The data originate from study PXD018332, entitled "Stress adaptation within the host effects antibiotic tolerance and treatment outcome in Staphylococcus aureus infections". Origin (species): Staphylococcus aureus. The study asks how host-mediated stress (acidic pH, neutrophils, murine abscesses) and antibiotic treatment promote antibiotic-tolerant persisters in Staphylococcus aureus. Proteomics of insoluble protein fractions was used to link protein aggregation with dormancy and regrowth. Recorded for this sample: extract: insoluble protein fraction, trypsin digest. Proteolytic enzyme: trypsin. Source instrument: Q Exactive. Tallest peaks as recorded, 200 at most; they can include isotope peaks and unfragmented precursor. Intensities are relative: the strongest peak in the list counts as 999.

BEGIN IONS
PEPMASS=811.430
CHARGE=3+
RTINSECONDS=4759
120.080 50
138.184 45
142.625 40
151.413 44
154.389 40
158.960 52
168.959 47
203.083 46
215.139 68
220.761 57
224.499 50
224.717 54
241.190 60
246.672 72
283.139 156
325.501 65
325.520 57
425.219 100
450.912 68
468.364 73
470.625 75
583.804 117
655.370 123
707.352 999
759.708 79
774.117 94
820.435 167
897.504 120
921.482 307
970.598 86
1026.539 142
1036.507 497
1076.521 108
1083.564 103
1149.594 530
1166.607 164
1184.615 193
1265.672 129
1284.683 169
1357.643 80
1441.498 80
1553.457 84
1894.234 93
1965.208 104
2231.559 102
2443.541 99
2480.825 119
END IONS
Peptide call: AKQDVIELEGTVLDTLPNAMFK - confident, 99%
Mods: none | Matched intensity: 65% | Protein: Translation initiation factor IF-1 (infA, P65118) | Residues: 2-23 | Observed mass: 2431.268 Da | Order not shown by the fragments: A1-I6, E7-L8, P17-A19, M20-K22
Annotation: 120.080 = immonium F; 203.083 = int(AM); 215.139 = int(TL); 283.139 = int(PNA); 425.219 = y3; 583.804 = b11-H2O^2; 655.370 = b6; 707.352 = y6; 820.435 = y7; 897.504 = b8; 921.482 = y8; 1026.539 = b9; 1036.507 = y9; 1083.564 = b10; 1149.594 = y10; 1166.607 = b11-H2O; 1184.615 = b11; 1265.672 = b12-H2O